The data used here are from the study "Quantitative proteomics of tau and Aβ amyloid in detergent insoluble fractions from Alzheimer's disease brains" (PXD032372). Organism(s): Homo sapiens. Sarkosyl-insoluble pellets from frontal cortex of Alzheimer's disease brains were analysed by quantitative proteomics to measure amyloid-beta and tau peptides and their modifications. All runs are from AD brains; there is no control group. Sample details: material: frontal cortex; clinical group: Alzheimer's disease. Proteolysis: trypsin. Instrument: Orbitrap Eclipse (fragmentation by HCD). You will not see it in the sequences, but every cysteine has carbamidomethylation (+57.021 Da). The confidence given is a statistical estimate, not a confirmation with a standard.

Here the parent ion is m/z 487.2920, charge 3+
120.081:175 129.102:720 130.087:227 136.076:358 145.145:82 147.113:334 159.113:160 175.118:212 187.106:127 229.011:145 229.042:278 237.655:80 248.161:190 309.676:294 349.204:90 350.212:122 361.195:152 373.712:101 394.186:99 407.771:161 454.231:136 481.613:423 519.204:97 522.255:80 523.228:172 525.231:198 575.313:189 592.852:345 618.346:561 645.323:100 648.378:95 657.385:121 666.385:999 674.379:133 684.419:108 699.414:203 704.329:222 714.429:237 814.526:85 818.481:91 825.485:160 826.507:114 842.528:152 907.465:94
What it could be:
* KFSRPLLPATTTK - high, 99%
Chemical formula: C67H114N18O18
Theoretical neutral mass: 1458.8558 Da
Share of listed intensity explained: 55%
Protein match: PH and SEC7 domain-containing protein 3 (PSD3, Q9NYI0)
Location: 914-926
Taxon: Homo sapiens
Measured neutral mass: 1458.854 Da
Residues the ladder does not order: S3-L7, P8-T10
What each peak is:
m/z 147.113: y1
m/z 248.161: y2
m/z 349.204: y3
m/z 618.346: y6
m/z 309.676: y6^2
m/z 592.852: y11^2
m/z 666.385: y12^2
m/z 842.528: b7
m/z 657.385: b12^2
m/z 129.102: y1-H2O
m/z 130.087: y1-NH3
m/z 826.507: y8-H2O
m/z 825.485: b7-NH3
m/z 648.378: b12-H2O^2
m/z 814.526: a7
m/z 481.613: parent-NH3^3
m/z 120.081: imm F